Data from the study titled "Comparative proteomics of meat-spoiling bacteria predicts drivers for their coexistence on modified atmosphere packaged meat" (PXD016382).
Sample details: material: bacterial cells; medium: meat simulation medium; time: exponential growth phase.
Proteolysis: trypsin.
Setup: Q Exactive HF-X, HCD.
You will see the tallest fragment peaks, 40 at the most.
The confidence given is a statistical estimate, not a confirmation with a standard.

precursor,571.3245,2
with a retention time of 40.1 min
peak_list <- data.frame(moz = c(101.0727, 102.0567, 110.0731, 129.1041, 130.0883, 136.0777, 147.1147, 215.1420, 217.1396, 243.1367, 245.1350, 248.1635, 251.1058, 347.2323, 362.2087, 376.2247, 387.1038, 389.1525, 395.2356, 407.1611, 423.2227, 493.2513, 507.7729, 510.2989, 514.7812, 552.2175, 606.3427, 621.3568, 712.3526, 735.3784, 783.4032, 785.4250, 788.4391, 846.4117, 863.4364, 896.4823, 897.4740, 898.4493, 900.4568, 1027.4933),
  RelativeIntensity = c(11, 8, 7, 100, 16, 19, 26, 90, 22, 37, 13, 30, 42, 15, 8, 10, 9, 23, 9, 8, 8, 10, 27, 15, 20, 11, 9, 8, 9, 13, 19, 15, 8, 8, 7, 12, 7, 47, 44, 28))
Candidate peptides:
#1 IKDSGFVFTK (confidence 99%)
Mods: none
Monoisotopic mass: 1140.6179 Da
Precursor error: +14.5 ppm
Cleavages seen: 6 of 9
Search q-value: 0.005
Taxon: Carnobacterium divergens
Observed mass: 1140.634 Da
Stretches of unproven order: S4-V7
Peaks accounted for: y1-18 (129.1041) | y1-17 (130.0883) | y1 (147.1147) | y2 (248.1635) | y3 (395.2356) | y9^2+ (514.7812) | y7 (785.4250) | y8 (900.4568)
Probably co-isolated: IEDC[Carbamidomethyl]LYVTK (2+), giving b2 (243.1367) | y3 (347.2323) | y4 (510.2989) | y7 (898.4493) | y8 (1027.4933)